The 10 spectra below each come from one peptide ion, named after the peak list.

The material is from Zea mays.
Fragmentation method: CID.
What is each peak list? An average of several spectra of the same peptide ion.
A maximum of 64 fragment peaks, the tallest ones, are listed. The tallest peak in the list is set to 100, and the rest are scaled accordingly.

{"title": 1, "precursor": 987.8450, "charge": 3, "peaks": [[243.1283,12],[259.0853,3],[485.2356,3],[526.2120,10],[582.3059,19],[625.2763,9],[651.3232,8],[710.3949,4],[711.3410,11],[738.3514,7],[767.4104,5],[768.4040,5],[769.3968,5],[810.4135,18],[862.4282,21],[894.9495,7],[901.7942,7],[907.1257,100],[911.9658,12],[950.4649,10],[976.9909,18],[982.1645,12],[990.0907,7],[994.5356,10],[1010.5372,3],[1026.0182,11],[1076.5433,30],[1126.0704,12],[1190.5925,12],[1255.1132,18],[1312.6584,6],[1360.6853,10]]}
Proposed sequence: LEPIEEVTVEVGEEHVGFVLETITHR (probable, 90%)
Molecular formula: C132H209N33O44
Intensity explained: 71%
Cleavages seen: 10 of 25
Order not fixed by the main ion series: L1-E2, P3-I4, G12-E13, E14-R26
Peak labels:
y24(3+) 907.1257
y19(2+) 1076.5433
y15(2+) 862.4282
b5 582.3059
b7 810.4135
y22(2+) 1255.1132
y21(2+) 1190.5925
b2 243.1283
precursor-17(3+) 982.1645
y16(2+) 911.9658
y20(2+) 1126.0704
y18(2+) 1026.0182
b6 711.3410
y13(2+) 769.3968
b9 1010.5372
internal EE 259.0853

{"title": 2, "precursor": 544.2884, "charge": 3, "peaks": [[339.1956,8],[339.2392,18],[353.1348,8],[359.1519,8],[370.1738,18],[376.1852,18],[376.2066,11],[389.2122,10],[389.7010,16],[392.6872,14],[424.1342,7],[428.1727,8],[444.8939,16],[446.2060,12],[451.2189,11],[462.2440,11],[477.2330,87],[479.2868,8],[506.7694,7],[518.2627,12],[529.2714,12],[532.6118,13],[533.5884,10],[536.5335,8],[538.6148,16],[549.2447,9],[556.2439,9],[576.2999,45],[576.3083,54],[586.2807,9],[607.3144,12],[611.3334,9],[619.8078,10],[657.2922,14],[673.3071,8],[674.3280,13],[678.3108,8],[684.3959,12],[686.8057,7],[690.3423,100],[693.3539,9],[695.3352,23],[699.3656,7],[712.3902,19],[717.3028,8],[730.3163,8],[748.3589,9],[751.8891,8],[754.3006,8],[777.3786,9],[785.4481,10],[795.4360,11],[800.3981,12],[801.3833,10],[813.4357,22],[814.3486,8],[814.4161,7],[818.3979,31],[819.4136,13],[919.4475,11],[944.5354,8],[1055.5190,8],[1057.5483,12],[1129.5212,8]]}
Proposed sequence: KLPTGNTTQNVTNSR (secure, 99%)
Molecular formula: C66H115N23O25
Intensity explained: 57%
Cleavages seen: 10 of 14
Order not fixed by the main ion series: T4-N6, N13-R15
Peak labels:
y6 690.3423
y4 477.2330
y5 576.3083
y7 818.3979
y13(2+) 695.3352
b8 813.4357
b7 712.3902
b3 339.2392
y3 376.1852
precursor-17(3+) 538.6148
y7 M+1 819.4136
a7 684.3959
y7-18 800.3981
b8-18 795.4360
b9-18(2+) 462.2440
y8-18(2+) 451.2189
y8 919.4475
b12-17(2+) 619.8078
a8 785.4481
y7-17 801.3833
b6 611.3334
y14(2+) 751.8891
b5-18 479.2868
y6-17 673.3071
y3-17 359.1519
b10 1055.5190
y13-17(2+) 686.8057

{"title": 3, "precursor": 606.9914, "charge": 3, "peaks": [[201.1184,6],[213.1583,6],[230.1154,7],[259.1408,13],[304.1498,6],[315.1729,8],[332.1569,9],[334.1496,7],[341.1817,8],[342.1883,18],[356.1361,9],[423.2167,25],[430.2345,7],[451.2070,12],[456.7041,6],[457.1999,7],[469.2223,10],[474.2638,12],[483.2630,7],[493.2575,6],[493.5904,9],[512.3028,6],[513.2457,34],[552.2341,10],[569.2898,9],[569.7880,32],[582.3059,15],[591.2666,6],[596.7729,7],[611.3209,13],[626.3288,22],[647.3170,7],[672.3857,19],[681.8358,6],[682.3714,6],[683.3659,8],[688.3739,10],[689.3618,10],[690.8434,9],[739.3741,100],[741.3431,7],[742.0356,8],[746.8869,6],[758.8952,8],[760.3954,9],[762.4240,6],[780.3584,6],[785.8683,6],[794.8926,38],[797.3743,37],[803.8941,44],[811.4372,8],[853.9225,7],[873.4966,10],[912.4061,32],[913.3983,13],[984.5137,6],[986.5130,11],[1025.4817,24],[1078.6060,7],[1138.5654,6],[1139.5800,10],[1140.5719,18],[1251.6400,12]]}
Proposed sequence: IVEPEILLDGEHGIER (secure, 99%)
Molecular formula: C80H131N21O27
Intensity explained: 59%
Cleavages seen: 12 of 15
Order not fixed by the main ion series: G10-E11, G13-I14, E15-R16
Peak labels:
y13(2+) 739.3741
y14(2+) 803.8941
y14-18(2+) 794.8926
y7 797.3743
y9(2+) 513.2457
y10(2+) 569.7880
y8 912.4061
y9 1025.4817
y11(2+) 626.3288
y8 M+1 913.3983
y5 611.3209
y4 474.2638
y11 1251.6400
internal EPEI 469.2223
y15(3+) 569.2898
y12(2+) 690.8434
y13(3+) M+1 493.5904
internal EPE 356.1361
y8(2+) M+1 457.1999
b2 213.1583
y8(2+) 456.7041
y2 304.1498
y12-18(2+) 681.8358
y10 1138.5654
y13(3+) 493.2575
y7-17 780.3584

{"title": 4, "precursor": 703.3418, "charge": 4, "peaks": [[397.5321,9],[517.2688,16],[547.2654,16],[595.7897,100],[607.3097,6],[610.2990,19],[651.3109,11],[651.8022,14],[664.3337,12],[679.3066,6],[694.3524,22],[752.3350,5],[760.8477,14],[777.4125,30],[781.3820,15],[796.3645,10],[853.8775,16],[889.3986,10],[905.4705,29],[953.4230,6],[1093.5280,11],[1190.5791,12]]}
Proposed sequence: ILNHEGLQQADASDQPPSQSPGHLDR (probable, 90%)
Molecular formula: C117H184N38O43
Intensity explained: 99%
Cleavages seen: 12 of 25
Order not fixed by the main ion series: I1-E5, S13-Q15, P17-Q19, P21-R26
Peak labels:
y11(2+) 595.7897
b7 777.4125
b8 905.4705
y6 694.3524
b11(2+) 610.2990
b9(2+) 517.2688
y16(2+) 853.8775
y10(2+) 547.2654
y7 781.3820
y14(2+) 760.8477
y12-17(2+) M+1 651.8022
b6 664.3337
y11 1190.5791
y10 1093.5280
y12-17(2+) 651.3109
y17(2+) 889.3986
y15(2+) 796.3645
y11(3+) 397.5321
b5 607.3097
y18(2+) 953.4230
y14-17(2+) 752.3350

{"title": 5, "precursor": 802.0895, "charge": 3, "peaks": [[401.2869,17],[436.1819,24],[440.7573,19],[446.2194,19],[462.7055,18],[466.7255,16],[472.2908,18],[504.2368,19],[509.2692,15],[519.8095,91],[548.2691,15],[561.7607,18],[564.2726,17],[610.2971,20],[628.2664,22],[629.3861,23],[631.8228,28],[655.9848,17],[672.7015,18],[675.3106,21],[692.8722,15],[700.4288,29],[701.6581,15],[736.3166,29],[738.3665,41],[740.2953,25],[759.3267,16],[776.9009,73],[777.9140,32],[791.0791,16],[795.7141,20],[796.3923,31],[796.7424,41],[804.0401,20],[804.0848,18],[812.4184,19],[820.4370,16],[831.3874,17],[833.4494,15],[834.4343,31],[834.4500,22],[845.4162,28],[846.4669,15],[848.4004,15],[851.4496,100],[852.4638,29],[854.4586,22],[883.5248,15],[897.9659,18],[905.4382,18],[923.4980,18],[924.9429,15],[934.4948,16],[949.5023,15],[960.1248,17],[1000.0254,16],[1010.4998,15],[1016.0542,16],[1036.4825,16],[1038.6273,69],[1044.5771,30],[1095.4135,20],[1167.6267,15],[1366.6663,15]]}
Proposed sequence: IANDPVQIPGDMN(+0.98)PQLADLLLR (probable, 85%)
Molecular formula: C105H174N28O34S
Intensity explained: 34%
Cleavages seen: 7 of 21
Order not fixed by the main ion series: I1-V6, P9-N13, P14-L16, D18-L19, L20-R22
Peak labels:
b8 851.4496
y9(2+) 519.8095
y9 1038.6273
b7 738.3665
b8-17 834.4343
precursor-17(3+) 796.3923
y6 700.4288
b8 M+1 852.4638
y5 629.3861
b6 610.2971
y16(2+) 897.9659
y3 401.2869
b8-18 833.4494
b13 1366.6663

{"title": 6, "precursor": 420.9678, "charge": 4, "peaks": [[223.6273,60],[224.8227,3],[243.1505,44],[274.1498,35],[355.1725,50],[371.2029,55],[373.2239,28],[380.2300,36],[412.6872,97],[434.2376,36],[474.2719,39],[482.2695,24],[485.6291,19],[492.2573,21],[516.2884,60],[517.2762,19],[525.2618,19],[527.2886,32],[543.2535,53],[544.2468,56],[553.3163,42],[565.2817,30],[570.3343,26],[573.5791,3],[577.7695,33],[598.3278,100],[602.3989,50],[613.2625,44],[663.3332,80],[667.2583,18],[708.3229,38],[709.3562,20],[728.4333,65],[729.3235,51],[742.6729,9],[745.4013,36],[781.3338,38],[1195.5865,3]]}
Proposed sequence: KPPGFAFIDFDDRR (probable, 90%)
Molecular formula: C78H113N21O21
Intensity explained: 32%
Cleavages seen: 6 of 13
Order not fixed by the main ion series: K1-G4, I8-D9, F10-D11, D12-R14
Peak labels:
b6 598.3278
y3(2+) 223.6273
y4-17 544.2468
y4-18 543.2535
y5 708.3229
b7 745.4013
b4 380.2300
y9(2+) 577.7695
b5 527.2886
a6 570.3343

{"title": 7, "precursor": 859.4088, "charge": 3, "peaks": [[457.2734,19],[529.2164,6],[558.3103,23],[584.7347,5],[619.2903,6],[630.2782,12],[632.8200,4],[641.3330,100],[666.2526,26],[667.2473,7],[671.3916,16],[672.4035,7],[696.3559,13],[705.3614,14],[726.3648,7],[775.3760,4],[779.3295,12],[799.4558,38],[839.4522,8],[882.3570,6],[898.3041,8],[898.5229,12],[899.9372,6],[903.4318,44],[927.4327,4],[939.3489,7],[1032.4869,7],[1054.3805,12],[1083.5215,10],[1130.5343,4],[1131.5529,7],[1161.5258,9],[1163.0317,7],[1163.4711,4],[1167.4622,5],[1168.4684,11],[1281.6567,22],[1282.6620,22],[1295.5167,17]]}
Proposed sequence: GVC(+57.02)SN(+0.98)FLC(+57.02)DLQPGDNVQITGPVGK (secure, 99%)
Molecular formula: C109H174N30O38S2
Intensity explained: 69%
Cleavages seen: 12 of 23
Order not fixed by the main ion series: G1-C3, S4-F6, P12-N15, G20-K24
Peak labels:
y13(2+) 641.3330
y8 799.4558
b6 666.2526
y6 558.3103
y13 M+1 1282.6620
y13 1281.6567
y5 457.2734
b11 1295.5167
y7 671.3916
y14(2+) 705.3614
y14-18(2+) 696.3559
y9 898.5229
b9 1054.3805
b7 779.3295
y7 M+1 672.4035
b6 M+1 667.2473
b8 939.3489
b10 1167.4622
y13-17(2+) 632.8200
y21(2+) 1130.5343

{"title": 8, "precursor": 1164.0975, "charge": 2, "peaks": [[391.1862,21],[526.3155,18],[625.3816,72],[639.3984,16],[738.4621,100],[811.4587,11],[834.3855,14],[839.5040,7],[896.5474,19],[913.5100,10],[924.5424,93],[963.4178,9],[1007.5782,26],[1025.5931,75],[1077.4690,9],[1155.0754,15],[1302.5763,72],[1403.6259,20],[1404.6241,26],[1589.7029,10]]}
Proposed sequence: ILAVEVLWTPQNENDTLSER (probable, 90%)
Molecular formula: C102H163N27O35
Intensity explained: 93%
Cleavages seen: 9 of 19
Order not fixed by the main ion series: I1-E5, P10-Q11, N14-L17, S18-R20
Peak labels:
b7 738.4621
b8 924.5424
b9 1025.5931
y11 1302.5763
b6 625.3816
y12 M+1 1404.6241
b9-18 1007.5782
y3 391.1862
y12 1403.6259
a8 896.5474
b5 526.3155
precursor-18(2+) 1155.0754
y7 834.3855
y13 1589.7029
y9 1077.4690
y8 963.4178

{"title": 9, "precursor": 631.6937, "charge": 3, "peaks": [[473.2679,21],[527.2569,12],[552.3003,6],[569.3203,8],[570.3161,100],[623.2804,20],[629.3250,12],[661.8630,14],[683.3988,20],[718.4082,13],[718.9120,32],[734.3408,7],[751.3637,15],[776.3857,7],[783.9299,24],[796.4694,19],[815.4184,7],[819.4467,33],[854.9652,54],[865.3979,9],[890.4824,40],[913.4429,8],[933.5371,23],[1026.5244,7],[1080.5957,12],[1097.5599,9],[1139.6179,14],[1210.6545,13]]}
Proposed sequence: IAAAMIELFHLLPPAASK (secure, 99%)
Molecular formula: C89H145N21O22S
Intensity explained: 74%
Cleavages seen: 12 of 17
Order not fixed by the main ion series: E7-L8, P14-K18
Peak labels:
y6 570.3161
y16(2+) 854.9652
y17(2+) 890.4824
y15(2+) 819.4467
y14(2+) 783.9299
y9 933.5371
y5 473.2679
y7 683.3988
y8 796.4694
y12(2+) 661.8630
y13(2+) 718.4082
b11 1210.6545
internal ELFH 527.2569
y10 1080.5957
b10 1097.5599
y6-18 552.3003

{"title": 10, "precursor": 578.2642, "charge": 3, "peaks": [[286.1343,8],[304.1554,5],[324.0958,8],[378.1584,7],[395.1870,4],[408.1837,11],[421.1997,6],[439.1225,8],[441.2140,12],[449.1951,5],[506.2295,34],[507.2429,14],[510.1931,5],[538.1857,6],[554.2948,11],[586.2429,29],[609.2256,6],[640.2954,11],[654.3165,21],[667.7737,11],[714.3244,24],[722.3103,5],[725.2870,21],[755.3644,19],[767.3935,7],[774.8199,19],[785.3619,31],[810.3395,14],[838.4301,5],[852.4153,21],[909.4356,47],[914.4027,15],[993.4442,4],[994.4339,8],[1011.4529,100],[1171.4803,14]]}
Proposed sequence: IAVDYC(+57.02)PEAC(+57.02)LHER (secure, 99%)
Molecular formula: C73H113N21O24S2
Intensity explained: 69%
Cleavages seen: 12 of 13
Order not fixed by the main ion series: E13-R14
Peak labels:
y8 1011.4529
y8(2+) 506.2295
y6 785.3619
y9(2+) 586.2429
y5 714.3244
y11(2+) 725.2870
y12(2+) 774.8199
y7 914.4027
y9 1171.4803
y13(2+) 810.3395
y3 441.2140
y4 554.2948
y10(2+) 667.7737
internal DYC(+57.02) 439.1225
internal YC(+57.02) 324.0958
internal AVD 286.1343
y8-17 994.4339
internal VDY 378.1584
internal VDYC(+57.02) 538.1857
y2 304.1554
y7-17(2+) 449.1951
b6 722.3103
y8-18 993.4442